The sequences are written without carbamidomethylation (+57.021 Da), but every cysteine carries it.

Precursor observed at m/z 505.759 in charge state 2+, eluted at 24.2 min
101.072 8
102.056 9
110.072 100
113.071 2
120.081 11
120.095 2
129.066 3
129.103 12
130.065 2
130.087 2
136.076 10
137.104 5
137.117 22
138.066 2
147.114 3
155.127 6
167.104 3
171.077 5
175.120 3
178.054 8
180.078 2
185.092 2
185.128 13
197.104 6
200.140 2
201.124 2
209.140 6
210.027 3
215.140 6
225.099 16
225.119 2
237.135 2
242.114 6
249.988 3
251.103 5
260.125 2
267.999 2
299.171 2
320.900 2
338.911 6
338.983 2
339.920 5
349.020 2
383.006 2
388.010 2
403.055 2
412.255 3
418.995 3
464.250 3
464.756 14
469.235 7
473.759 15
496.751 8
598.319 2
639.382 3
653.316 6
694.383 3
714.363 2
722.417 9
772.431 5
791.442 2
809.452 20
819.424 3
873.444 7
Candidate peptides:
1) HSM(ox)NILNR(+10) (moderate, 80%)
Neutral mass: 1009.503 Da
Peak annotations:
| m/z | ion |
|---|---|
| 110.072 | immonium H |
| 185.128 | y1 |
| 197.104 | a2 |
| 225.099 | b2 |
| 299.171 | y2 |
| 412.255 | y3 |
| 473.759 | precursor-CH4SO²⁺ |
| 496.751 | precursor-H2O²⁺ |
| 639.382 | y5 |
| 722.417 | y6-CH4SO |
| 809.452 | y7-CH4SO |
| 873.444 | y7 |

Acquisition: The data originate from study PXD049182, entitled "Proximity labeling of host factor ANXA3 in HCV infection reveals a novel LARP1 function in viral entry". Experimental condition: organism: Homo sapiens; hepatitis C virus; strain: Huh7.5; material: cell lysate streptavidin pull-down; extract: biotinylated proteins, streptavidin enrichment, in-gel trypsin digest. Digestion was done with trypsin. Fragmentation by HCD; spectra measured on Q Exactive.